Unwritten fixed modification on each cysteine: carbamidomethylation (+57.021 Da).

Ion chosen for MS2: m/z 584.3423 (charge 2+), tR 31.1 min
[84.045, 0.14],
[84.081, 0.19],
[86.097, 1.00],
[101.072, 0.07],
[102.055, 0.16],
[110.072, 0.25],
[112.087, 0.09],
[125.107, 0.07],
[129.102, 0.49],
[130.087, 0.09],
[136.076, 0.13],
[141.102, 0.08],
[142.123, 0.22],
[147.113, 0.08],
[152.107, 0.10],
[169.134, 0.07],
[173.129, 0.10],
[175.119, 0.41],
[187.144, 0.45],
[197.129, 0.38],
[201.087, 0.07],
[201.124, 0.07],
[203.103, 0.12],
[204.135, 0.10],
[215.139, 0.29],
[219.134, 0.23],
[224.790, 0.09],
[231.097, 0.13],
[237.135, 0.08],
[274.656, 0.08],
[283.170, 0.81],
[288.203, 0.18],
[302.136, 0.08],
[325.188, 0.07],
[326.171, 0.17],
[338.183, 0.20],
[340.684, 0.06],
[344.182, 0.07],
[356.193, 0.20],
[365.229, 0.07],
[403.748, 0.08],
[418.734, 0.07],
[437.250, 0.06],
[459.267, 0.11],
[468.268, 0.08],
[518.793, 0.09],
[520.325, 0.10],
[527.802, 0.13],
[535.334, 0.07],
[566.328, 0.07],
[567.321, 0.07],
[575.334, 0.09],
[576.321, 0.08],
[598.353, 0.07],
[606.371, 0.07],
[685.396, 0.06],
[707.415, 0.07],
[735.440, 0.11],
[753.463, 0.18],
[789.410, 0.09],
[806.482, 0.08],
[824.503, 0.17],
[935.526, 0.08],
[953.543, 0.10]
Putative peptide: LTEAGIKVHTV
Match probability: 0.99
Modifications: none; Molecular formula: C52H90N14O16; Explained intensity: 56%; Cleavages seen: 6 of 10
Identified fragments:
imm. L/I: 86.097
a2: 187.144
b2-H2O: 197.129
b2: 215.139
imm. H: 110.072
y2: 219.134
y3: 356.193
y3-H2O: 338.183
imm. K-NH3: 84.081
y7: 753.463
b3-H2O: 326.171
y8: 824.503
imm. E: 102.055
imm. E-H2O: 84.045
internal-TE: 231.097
y10^2+: 527.802
internal-TE-CO: 203.103
y9: 953.543
y10-H2O^2+: 518.793
parent-H2O^2+: 575.334
y9-H2O: 935.526
internal-VH: 237.135
y9-H2O^2+: 468.268
y8-H2O^2+: 403.748
internal-TEA: 302.136
b3: 344.182
y5-NH3: 566.328
y2-H2O: 201.124
internal-KVH: 365.229
internal-EA: 201.087
b6-H2O: 567.321
y4-H2O: 437.250

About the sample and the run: Taxon: Streptomyces peucetius subsp. caesius. Proteins were digested with trypsin. Instrument: Q Exactive HF; fragmentation: HCD.